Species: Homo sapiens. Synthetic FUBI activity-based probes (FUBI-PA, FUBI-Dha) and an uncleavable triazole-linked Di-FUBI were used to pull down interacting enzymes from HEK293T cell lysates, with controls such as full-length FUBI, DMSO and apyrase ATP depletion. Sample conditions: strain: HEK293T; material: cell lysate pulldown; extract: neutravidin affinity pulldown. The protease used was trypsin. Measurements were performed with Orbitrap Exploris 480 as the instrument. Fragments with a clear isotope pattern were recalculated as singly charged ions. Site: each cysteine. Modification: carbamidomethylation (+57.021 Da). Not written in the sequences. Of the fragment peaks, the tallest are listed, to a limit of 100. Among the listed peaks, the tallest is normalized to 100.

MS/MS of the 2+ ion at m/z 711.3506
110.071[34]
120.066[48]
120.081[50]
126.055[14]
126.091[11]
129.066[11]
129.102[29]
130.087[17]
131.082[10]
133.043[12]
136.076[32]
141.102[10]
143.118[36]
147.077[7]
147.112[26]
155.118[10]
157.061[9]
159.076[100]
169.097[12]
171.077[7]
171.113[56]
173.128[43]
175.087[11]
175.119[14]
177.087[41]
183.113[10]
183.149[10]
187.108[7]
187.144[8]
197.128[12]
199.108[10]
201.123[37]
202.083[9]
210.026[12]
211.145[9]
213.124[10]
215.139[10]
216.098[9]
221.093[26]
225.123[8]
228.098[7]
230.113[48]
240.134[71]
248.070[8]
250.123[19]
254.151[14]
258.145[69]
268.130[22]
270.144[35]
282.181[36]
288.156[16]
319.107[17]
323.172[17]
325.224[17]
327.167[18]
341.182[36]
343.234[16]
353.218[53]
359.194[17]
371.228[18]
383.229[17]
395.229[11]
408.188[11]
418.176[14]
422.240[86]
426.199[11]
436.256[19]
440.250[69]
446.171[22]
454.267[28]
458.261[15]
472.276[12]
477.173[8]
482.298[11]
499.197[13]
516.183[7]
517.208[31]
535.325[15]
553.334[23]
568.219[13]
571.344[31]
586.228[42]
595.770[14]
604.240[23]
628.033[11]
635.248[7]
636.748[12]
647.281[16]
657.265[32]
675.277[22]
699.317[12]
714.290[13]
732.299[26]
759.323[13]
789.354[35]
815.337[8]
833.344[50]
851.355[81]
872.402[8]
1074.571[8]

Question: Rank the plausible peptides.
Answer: VASISLPTSCASAGT
Match probability: 99%

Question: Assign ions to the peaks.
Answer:
- 120.066: y1
- 133.043: Imm-C(cam)
- 143.118: a2
- 159.076: y2-H2O
- 171.113: b2
- 177.087: y2
- 216.098: internal-SAG
- 230.113: y3-H2O
- 240.134: b3-H2O
- 258.145: b3
- 270.144: internal-SIS-H2O
- 288.156: internal-SIS
- 319.107: internal-SCA
- 343.234: a4
- 353.218: b4-H2O
- 359.194: internal-ASIS
- 371.228: b4
- 440.250: b5-H2O
- 446.171: internal-PTSC
- 458.261: b5
- 517.208: internal-PTSCA
- 553.334: b6-H2O
- 571.344: b6
- 604.240: internal-PTSCAS
- 635.248: y7-H2O
- 833.344: y9-H2O
- 851.355: y9

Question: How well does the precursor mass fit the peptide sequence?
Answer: The error is -0.1 ppm relative to the theoretical m/z of 711.3507.

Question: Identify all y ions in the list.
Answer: y1, y2 and y9.

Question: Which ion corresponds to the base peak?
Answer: m/z 159.076, ion y2-H2O, the last 2 residues (GT), charge 1+ after loss of water.

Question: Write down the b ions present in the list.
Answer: b2, b3, b4, b5 and b6.